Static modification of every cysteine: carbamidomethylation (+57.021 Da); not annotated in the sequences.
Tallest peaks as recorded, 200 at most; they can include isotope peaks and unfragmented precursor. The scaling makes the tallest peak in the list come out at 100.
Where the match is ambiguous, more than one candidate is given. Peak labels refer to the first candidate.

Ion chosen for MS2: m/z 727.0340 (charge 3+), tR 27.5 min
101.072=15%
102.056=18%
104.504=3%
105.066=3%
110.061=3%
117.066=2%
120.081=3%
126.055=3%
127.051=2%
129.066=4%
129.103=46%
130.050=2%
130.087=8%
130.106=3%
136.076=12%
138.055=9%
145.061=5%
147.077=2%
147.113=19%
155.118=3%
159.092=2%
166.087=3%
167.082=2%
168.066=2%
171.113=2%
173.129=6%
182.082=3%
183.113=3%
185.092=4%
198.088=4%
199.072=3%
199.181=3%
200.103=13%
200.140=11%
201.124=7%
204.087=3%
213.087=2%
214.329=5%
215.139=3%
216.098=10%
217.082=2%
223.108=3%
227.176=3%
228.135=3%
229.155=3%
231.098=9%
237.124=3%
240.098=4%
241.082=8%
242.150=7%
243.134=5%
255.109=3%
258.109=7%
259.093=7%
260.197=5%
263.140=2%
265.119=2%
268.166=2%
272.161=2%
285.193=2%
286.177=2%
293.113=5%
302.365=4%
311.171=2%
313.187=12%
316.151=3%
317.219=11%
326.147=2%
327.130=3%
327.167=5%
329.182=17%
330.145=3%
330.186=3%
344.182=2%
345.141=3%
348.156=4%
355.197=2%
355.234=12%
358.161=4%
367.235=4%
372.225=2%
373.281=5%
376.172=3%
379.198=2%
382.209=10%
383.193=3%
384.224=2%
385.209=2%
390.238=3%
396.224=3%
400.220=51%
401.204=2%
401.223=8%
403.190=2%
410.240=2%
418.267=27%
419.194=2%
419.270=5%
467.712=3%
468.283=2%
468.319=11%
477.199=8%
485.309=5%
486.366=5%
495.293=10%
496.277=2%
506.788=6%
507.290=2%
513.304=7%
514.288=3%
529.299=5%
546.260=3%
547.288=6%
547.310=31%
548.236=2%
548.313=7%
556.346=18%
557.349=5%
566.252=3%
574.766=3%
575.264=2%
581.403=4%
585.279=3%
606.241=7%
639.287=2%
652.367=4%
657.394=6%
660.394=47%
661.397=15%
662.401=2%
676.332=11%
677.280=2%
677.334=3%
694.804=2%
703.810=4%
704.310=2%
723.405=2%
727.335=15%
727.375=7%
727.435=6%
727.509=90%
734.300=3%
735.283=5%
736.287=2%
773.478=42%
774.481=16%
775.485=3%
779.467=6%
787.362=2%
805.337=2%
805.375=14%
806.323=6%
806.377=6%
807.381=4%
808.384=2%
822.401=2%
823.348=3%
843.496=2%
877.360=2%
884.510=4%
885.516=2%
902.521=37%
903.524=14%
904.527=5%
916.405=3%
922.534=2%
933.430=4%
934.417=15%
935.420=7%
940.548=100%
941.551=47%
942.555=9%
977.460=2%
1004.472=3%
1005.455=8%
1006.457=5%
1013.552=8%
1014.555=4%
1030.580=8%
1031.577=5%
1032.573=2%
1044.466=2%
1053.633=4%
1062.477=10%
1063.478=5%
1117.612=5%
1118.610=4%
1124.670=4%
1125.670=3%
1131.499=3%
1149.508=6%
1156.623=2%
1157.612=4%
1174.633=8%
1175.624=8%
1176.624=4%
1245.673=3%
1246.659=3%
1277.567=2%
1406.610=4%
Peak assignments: y1 (147.11), y2 (260.20), y3 (317.22), y4 (418.27), y5 (547.31), y6 (660.39), y7 (773.48), y8 (902.52), y9 (1030.58), y10 (1117.61), y11 (1174.63), y12 (1245.67), b2 (200.14), b4 (384.22), b5 (547.29), b6 (676.33), b7 (805.38), b7++ (403.19), b8 (934.42), b8++ (467.71), b9 (1005.46), b10 (1062.48), b11 (1149.51), b12 (1277.57), b12++ (639.29), b13 (1406.61), b13++ (703.81), y1-H2O (129.10), y1-NH3 (130.09), y4-NH3++ (201.12), y5-H2O (529.30), y8-H2O (884.51), y9-NH3 (1013.55), y9-H2O++ (506.79), y11-H2O (1156.62), y11-NH3 (1157.61), y17-NH3++ (933.43), b2-NH3 (183.11), b7-H2O (787.36), b8-H2O (916.41), b10-H2O (1044.47), b11-H2O (1131.50), b11-H2O++ (566.25), b13-H2O++ (694.80), a9 (977.46), internal GS-CO (117.07), internal GS-H2O (127.05), internal AG (129.07), internal GS (145.06), internal PS-H2O (167.08), internal GI (171.11), internal PS (185.09), internal SQ-H2O (198.09), internal LL-CO (199.18), internal ET-H2O (213.09), internal EL-CO (215.14), internal SQ (216.10), internal LL (227.18), internal ET (231.10), internal QE-H2O (240.10), internal EE-H2O (241.08), internal EL (243.13), internal QE (258.11), internal EE (259.09), internal YE-CO (265.12), internal TGI (272.16), internal YE (293.11), internal SQE-H2O (327.13), internal PSY-H2O (330.15), internal LET (344.18), internal SQE (345.14), internal PSY (348.16), internal LETG (401.20), internal APSY (419.19), internal PSYE (477.20), internal PSYEE (606.24), internal PSYEEQ[Deamidated] (735.28), Imm-Q (101.07), Imm-E (102.06), Imm-Y (136.08), y1-H2O 13C (130.11), y4 13C (419.27), y9-H2O++ 13C (507.29), y5 13C (548.31), y6 13C (661.40), y6 13C2 (662.40), b6 13C (677.33), b13++ 13C (704.31), internal PSYEEQ[Deamidated] 13C (736.29), y7 13C (774.48), y7 13C2 (775.49), b7 13C (806.38), b7 13C2 (807.38), b7 13C3 (808.38), y8-H2O 13C (885.52), y8 13C (903.52), y8 13C2 (904.53), b8 13C (935.42), b9 13C (1006.46), y9-NH3 13C (1014.56), y9 13C (1031.58), y9 13C2 (1032.57), b10 13C (1063.48), y10 13C (1118.61)
Peptide call: KAPSYEEQ[Deamidated]AGSQELLETGIK - secure
Modified residues: deamidation on Q8; Calculated mass: 2178.0692 Da; Precursor mass error: +5.0 ppm; Explained intensity: 52%; Backbone bonds with an ion: 17 of 19; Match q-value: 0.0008; Species: Legionella pneumophila; Measured neutral mass: 2178.080 Da; Order not fixed by the main ion series: K1-A2, P3-S4

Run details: Organism(s): Legionella pneumophila. enzyme=trypsin. MS2 spectra: HCD, acquired on Q Exactive.